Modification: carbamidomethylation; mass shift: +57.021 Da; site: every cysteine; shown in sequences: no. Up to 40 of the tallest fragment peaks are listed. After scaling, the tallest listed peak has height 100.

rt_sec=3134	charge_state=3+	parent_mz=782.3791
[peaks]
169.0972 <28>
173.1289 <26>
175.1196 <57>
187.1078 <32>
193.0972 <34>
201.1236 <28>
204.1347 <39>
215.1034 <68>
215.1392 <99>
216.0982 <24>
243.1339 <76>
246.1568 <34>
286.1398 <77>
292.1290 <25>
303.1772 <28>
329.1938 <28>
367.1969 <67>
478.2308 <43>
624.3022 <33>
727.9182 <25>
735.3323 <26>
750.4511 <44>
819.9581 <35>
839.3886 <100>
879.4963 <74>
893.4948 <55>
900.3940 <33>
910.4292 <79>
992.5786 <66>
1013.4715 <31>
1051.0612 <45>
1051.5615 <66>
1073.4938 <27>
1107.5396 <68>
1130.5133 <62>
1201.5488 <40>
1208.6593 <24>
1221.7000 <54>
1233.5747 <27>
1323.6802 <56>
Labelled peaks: no assignments
Proposed peptide: unassigned

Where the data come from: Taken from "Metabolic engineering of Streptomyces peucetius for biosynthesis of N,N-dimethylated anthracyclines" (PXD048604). The sample was prepared from Streptomyces peucetius subsp. caesius. Protein digestion was performed with trypsin. Instrument: Q Exactive HF, HCD.